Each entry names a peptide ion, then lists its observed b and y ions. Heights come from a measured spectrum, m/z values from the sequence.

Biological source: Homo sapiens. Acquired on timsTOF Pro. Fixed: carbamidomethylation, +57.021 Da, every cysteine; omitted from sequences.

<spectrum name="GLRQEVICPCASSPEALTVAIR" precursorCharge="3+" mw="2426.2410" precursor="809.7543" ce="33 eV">
<mass_to_charge>1374.705 1371.651 1214.674 1143.637 1056.605 1053.551 1035.011 969.573 956.498 934.953 878.411 872.520 816.398 796.468 778.371 743.477 736.382 729.845 686.329 683.383 672.440 642.813 607.841 607.294 584.315 559.356 528.806 527.279 485.290 478.753 458.309 359.240 327.214</mass_to_charge>
<intensity>112 62 275 337 237 125 431 743 462 350 137 375 400 381 612 643 693 443 830 331 475 680 518 637 462 400 999 562 531 506 493 300 350</intensity>
<label>"y13" "b12" "y12" "y11" "y10" "b9" "b19²⁺" "y9" "b8" "b17²⁺" "b16²⁺" "y8" "y15²⁺" "b7" "b14²⁺" "y7" "y14²⁺" "b13²⁺" "b12²⁺" "b6" "y6" "b11²⁺" "y12²⁺" "b10²⁺" "b5" "y5" "y10²⁺" "b9²⁺" "y9²⁺" "b8²⁺" "y4" "y3" "b3"</label>
</spectrum>

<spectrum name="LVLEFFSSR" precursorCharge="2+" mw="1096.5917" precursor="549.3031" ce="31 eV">
<mass_to_charge>984.515 885.446 772.362 643.320 496.251 455.286 349.183 326.244 262.151</mass_to_charge>
<intensity>267 475 371 999 321 348 262 95 538</intensity>
<label>"y8" "y7" "y6" "y5" "y4" "b4" "y3" "b3" "y2"</label>
</spectrum>

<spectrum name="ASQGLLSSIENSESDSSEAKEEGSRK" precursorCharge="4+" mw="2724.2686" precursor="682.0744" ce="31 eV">
<mass_to_charge>1120.559 934.909 870.388 833.448 813.366 705.353 705.329 657.357 457.241 447.267</mass_to_charge>
<intensity>217 507 492 376 999 818 586 586 442 348</intensity>
<label>"y10" "y17²⁺" "y16²⁺" "y7" "y15²⁺" "y6" "y13²⁺" "b7" "b5" "y4"</label>
</spectrum>

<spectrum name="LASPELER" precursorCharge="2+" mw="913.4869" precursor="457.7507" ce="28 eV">
<mass_to_charge>801.410 740.383 730.373 643.341 546.288 498.256 417.246 304.162</mass_to_charge>
<intensity>456 138 999 666 628 242 500 251</intensity>
<label>"y7" "b7" "y6" "y5" "y4" "b5" "y3" "y2"</label>
</spectrum>